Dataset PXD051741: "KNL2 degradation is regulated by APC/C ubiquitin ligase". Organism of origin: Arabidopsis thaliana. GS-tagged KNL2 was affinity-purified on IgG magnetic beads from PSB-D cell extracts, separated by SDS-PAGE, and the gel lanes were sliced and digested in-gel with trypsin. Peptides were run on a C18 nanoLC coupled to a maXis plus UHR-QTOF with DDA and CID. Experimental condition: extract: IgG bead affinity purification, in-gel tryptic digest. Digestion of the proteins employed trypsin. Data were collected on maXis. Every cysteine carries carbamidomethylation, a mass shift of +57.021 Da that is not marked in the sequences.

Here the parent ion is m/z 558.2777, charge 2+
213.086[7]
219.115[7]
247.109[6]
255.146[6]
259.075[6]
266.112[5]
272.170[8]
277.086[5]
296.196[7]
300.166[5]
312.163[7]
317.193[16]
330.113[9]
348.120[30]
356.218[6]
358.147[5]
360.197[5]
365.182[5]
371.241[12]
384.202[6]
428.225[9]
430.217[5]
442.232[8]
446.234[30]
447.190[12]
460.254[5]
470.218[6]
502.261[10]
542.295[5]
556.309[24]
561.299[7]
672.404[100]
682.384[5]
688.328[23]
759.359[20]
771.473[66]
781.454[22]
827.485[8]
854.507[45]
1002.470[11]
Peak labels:
272.170	y2 +PR
502.261	y4 +TE
688.328	y6 +GE
759.359	y7 +A
1002.470	y9 +GW
428.225	b4
255.146	y2-NH3
Hits:
1. IGWAGETEPR | 90%
Monoisotopic mass: 1114.5407 Da; Precursor error: +0.1 ppm